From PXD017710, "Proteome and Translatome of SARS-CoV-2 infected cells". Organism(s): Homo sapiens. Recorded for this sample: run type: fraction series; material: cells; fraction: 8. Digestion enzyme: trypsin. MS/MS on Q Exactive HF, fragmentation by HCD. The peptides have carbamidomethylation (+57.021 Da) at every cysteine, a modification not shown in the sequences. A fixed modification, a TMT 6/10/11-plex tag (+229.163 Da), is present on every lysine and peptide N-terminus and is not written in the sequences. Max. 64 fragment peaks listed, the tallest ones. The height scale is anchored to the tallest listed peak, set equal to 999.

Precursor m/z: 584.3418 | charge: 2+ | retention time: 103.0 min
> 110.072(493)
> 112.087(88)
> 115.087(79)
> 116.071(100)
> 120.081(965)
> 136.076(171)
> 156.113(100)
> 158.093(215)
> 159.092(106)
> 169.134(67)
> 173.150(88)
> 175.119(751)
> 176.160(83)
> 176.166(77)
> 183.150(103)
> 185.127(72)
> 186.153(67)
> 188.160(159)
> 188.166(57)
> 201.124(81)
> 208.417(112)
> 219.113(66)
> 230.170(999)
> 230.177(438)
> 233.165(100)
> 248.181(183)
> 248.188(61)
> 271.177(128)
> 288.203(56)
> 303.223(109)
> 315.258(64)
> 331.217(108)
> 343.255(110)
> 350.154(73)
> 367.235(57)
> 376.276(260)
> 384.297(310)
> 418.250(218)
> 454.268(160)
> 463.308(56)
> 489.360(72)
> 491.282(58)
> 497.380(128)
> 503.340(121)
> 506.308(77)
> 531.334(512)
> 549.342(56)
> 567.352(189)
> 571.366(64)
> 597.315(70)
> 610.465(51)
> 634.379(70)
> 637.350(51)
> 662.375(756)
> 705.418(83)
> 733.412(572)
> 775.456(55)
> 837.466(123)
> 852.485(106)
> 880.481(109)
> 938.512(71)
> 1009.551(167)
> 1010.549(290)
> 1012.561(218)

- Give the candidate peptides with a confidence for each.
  TSLMAFLR - 99%

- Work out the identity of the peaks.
  immonium R-NH3	112.087
immonium F	120.081
y1-NH3	158.093
y1	175.119
internal SL	201.124
internal AF	219.113
tag ion	230.170
y2-NH3	271.177
y2	288.203
a1	303.223
b1	331.217
internal MAF	350.154
b2	418.250
a3	503.340
y4	506.308
b3	531.334
a4	634.379
y5	637.350
b4	662.375
a5	705.418
b5	733.412
y7	837.466
a6	852.485
b6	880.481